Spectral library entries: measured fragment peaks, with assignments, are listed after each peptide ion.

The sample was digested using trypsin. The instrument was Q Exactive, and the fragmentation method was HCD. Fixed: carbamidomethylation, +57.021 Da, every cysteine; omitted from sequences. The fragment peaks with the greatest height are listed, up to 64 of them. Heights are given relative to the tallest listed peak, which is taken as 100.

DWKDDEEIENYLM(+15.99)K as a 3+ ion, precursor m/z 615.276
	129.102 <100.00> y1-18
	130.065 <29.17>
	130.086 <25.12> y1-17
	132.081 <16.21>
	136.076 <76.71> immonium Y
	143.045 <15.17>
	147.113 <46.00> y1
	159.092 <27.88> immonium W
	169.133 <12.10>
	173.128 <19.48>
	175.119 <14.76>
	180.102 <16.49>
	185.165 <27.83>
	187.144 <12.83>
	197.128 <28.64>
	201.123 <18.46>
	212.139 <17.70>
	213.159 <13.05>
	215.139 <40.26> internal-EI-28
	226.082 <17.91> internal-EN-18
	226.118 <13.76>
	227.103 <13.28>
	230.150 <35.55> y2-64
	243.134 <25.59> internal-EI
	244.092 <20.84> internal-EN
	244.129 <15.14> internal-KD
	244.165 <13.26>
	250.118 <13.75> internal-NY-28
	261.127 <13.43> internal-LM(+15.99)
	274.118 <57.37> a2
	276.138 <13.11> y2-18
	278.114 <15.81> internal-NY
	284.103 <15.45> b2-18
	294.148 <96.24> y2
	302.114 <25.88> b2
	343.234 <26.07> y3-64
	359.155 <16.35> internal-KDD
	360.103 <12.30> internal-DDE
	389.146 <20.95> internal-ENY-18
	391.197 <17.05> internal-NYL
	407.156 <24.66> internal-ENY
	407.232 <55.08> y3
	488.199 <17.97> internal-KDDE
	489.147 <25.17> internal-DDEE
	506.298 <18.57> y4-64
	545.236 <24.37> b4
	570.296 <30.52> y4
	599.231 <27.56>
	617.241 <69.09>
	620.340 <36.57> y5-64
	660.261 <26.12> b5
	684.338 <60.06> y5
	730.327 <15.94>
	731.376 <20.78>
	732.362 <16.27>
	749.382 <52.00> y6-64
	789.304 <44.87> b6
	795.368 <21.96> y6-18
	796.360 <13.73> y6-17
	813.379 <82.13> y6
	862.467 <12.72> y7-64
	900.337 <24.24> b7-18
	918.348 <77.78> b7
	926.466 <17.74> y7
ID confidence: near certain, 99%

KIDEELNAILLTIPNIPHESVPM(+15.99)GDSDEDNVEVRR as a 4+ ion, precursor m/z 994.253
	297.192 <7.86>
	299.171 <10.67> internal-LNA
	310.212 <31.31> internal-LLT-18
	325.187 <28.09> internal-IPN
	328.223 <7.96> internal-LLT
	374.119 <6.52> internal-DEE
	386.725 <18.56> y6^2+
	423.297 <6.70>
	430.289 <7.79> y3
	457.235 <17.37> b8^2+
	508.760 <12.47> y8^2+
	513.777 <14.52> b9^2+
	532.252 <6.82>
	550.262 <7.68> internal-PHESV
	570.320 <18.96> b10^2+
	609.789 <19.59> y10^2+
	615.298 <7.36> b5
	668.379 <15.40> b12-18^2+
	677.385 <11.08> b12^2+
	696.310 <7.85> y18^3+
	707.326 <6.58>
	707.661 <10.83>
	728.382 <11.04> b6
	728.658 <25.56> y19^3+
	772.442 <18.29> y6
	785.858 <10.52> y14-64^2+
	815.385 <12.41>
	817.858 <14.70> y14^2+
	836.719 <31.58> y22^3+
	842.423 <12.05> b7
	874.444 <6.68>
	878.911 <6.84> y16-64^2+
	910.907 <9.14> y16^2+
	913.463 <42.27> b8
	975.429 <9.30> y17^2+
	978.502 <11.25>
	978.753 <12.19>
	1009.524 <6.59> b9-17
	1016.513 <10.91> y8
	1026.547 <69.57> b9
	1043.960 <6.99> y18^2+
	1060.486 <45.36> y19-64^2+
	1083.978 <7.50> y19-17^2+
	1092.484 <68.85> y19^2+
	1139.631 <45.54> b10
	1181.618 <9.33>
	1214.065 <7.54>
	1218.571 <16.26> y10
	1222.575 <62.91> y22-64^2+
	1245.574 <6.56> y22-18^2+
	1246.068 <16.89> y22-17^2+
	1252.716 <16.76> b11
	1254.576 <100.00> y22^2+
	1279.620 <7.13>
	1311.117 <8.63> y23^2+
	1329.642 <9.99> y24-64^2+
	1335.753 <30.43> b12-18
	1353.765 <18.34> b12
	1361.642 <15.31> y24^2+
	1386.688 <7.23>
	1418.184 <7.07> y25^2+
	1448.836 <17.71> b13-18
	1466.851 <19.60> b13
	1474.730 <7.14> y26^2+
ID confidence: near certain, 99%

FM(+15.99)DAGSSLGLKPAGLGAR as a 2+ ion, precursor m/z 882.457
	129.102 <6.63>
	175.119 <9.12> y1
	203.118 <5.52>
	214.086 <35.06>
	226.118 <2.23> internal-PAG
	231.112 <6.78> b2-64
	246.155 <1.99> y2
	258.144 <1.97> internal-SLG
	263.069 <6.68> internal-M(+15.99)D
	278.084 <2.35>
	291.064 <2.00>
	295.110 <11.54> b2
	303.177 <7.90> y3
	334.106 <5.00> internal-M(+15.99)DA
	346.139 <9.35> b3-64
	362.101 <3.02>
	400.148 <2.39>
	410.137 <22.77> b3
	416.260 <2.16> y4
	453.179 <2.11> a4
	473.282 <8.65> y5
	474.198 <2.83> b5-64
	481.174 <6.05> b4
	526.831 <2.39> y11^2+
	538.195 <3.04> b5
	543.218 <2.42>
	544.320 <3.61> y6
	561.230 <3.37> b6-64
	570.347 <5.08> y12^2+
	581.340 <1.86>
	613.863 <4.91> y13^2+
	624.345 <4.84> y7-17
	625.226 <2.88> b6
	641.372 <100.00> y7
	677.892 <16.05> y15^2+
	694.246 <1.95> b7-18
	726.400 <1.95> y16-18^2+
	735.405 <11.81> y16^2+
	743.331 <2.35>
	752.440 <1.98> y8-17
	761.342 <2.21> b8-64
	763.915 <2.59>
	769.466 <31.98> y8
	776.924 <5.43> y17-64^2+
	808.922 <3.23> y17^2+
	818.366 <2.67> b9-64
	832.947 <2.22>
	837.445 <2.26>
	841.454 <7.57>
	850.458 <67.63> precursor-64^2+
	873.456 <3.32> precursor-18^2+
	922.546 <2.36> y10-17
	931.449 <2.44> b10-64
	939.571 <57.62> y10
	995.453 <1.80> b10
	1052.655 <20.09> y11
	1139.688 <19.24> y12
	1226.720 <12.57> y13
	1259.584 <3.15>
	1266.718 <1.85> y14-17
	1283.741 <25.20> y14
	1354.780 <9.17> y15
	1452.786 <1.92> y16-17
	1469.805 <19.14> y16
ID confidence: near certain, 99%

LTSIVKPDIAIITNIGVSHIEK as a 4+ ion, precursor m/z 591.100
	169.133 <9.33>
	171.112 <13.67>
	173.128 <23.06> internal-SI-28
	187.144 <51.27> a2
	197.128 <19.62> b2-18
	199.180 <6.89>
	200.139 <9.81>
	201.123 <17.27> internal-SI
	213.086 <9.01> internal-PD
	215.139 <34.50> b2
	216.098 <19.68> internal-TN
	225.098 <8.00> internal-SH
	228.170 <9.53> internal-VK
	251.150 <9.39> internal-HI
	254.149 <7.45>
	284.160 <16.67> b3-18
	289.186 <6.98>
	300.191 <6.12> internal-SIV
	302.170 <6.52> b3
	326.170 <9.01> internal-PDI
	326.710 <7.22>
	329.181 <8.44> internal-ITN
	338.182 <8.54> internal-SHI
	381.187 <13.78> internal-GVSH
	389.239 <11.25> y3
	397.207 <16.92> internal-PDIA
	402.269 <6.58>
	454.266 <6.49> internal-KPDI
	466.276 <9.16>
	471.761 <12.94>
	486.292 <43.04>
	494.272 <20.70>
	510.291 <12.05> internal-PDIAI
	525.303 <17.14>
	528.305 <6.27>
	535.316 <11.78>
	538.333 <8.97>
	549.300 <9.88> y10^2+
	593.363 <6.06>
	593.851 <10.87>
	613.330 <29.98> y5
	620.365 <7.60>
	623.314 <9.13>
	624.371 <9.66>
	638.385 <13.88>
	652.413 <12.28>
	680.408 <6.96>
	712.397 <14.39> y6
	728.934 <32.57>
	737.454 <9.97>
	751.476 <6.89>
	753.451 <8.98>
	769.419 <100.00> y7
	824.486 <31.71>
	882.502 <24.07> y8
	925.535 <15.33>
	937.570 <28.37>
	996.544 <23.25> y9
	1038.619 <29.13> b10
	1075.661 <13.85>
	1080.567 <6.59> y10-17
	1097.594 <29.52> y10
	1151.704 <8.65> b11
	1210.676 <12.99> y11
ID confidence: near certain, 98%

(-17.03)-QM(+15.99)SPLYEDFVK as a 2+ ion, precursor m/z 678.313
	101.071 <11.49> immonium Q
	102.055 <14.79> immonium E
	110.071 <39.70>
	120.081 <100.00> immonium F
	129.102 <59.03> y1-18
	130.065 <9.28>
	130.086 <52.44> y1-17
	136.075 <69.73> immonium Y
	139.086 <10.34>
	143.118 <12.45>
	147.112 <81.10> y1
	157.097 <15.95> internal-SP-28
	159.091 <19.62>
	167.081 <52.64> internal-SP-18
	169.133 <18.55>
	173.128 <14.75>
	175.119 <16.35>
	183.149 <69.19> internal-PL-28
	185.092 <13.28> internal-SP
	185.165 <9.34>
	195.076 <37.72> b2-64
	197.128 <11.98>
	199.180 <15.94>
	200.139 <12.59>
	201.123 <13.15>
	211.144 <30.13> internal-PL
	215.139 <10.89>
	219.149 <9.26>
	227.175 <8.55>
	233.164 <8.60>
	239.113 <8.52>
	245.076 <12.34> internal-ED
	246.181 <29.32> y2
	259.074 <80.32> b2
	263.102 <12.57> internal-DF
	270.180 <10.31>
	282.108 <18.64> b3-64
	293.113 <11.42> internal-YE
	298.176 <10.97> internal-SPL
	328.095 <20.29> b3-18
	333.155 <9.60>
	346.106 <54.30> b3
	392.144 <15.89> internal-EDF
	393.249 <26.10> y3
	397.153 <14.37>
	408.139 <22.77> internal-YED
	415.163 <17.74> a4
	425.148 <33.13> b4-18
	443.158 <34.96> b4
	503.249 <9.45> internal-PLYE
	505.763 <31.20> y8^2+
	508.276 <27.37> y4
	527.212 <9.93>
	528.248 <14.71> a5
	555.207 <10.06> internal-YEDF
	556.244 <12.65> b5
	618.275 <12.35> internal-PLYED
	637.317 <51.66> y5
	765.345 <9.20> internal-PLYEDF
	800.380 <87.11> y6
	898.438 <8.86>
	913.465 <34.18> y7
	1010.517 <33.20> y8
	1097.549 <8.89> y9
ID confidence: near certain, 99%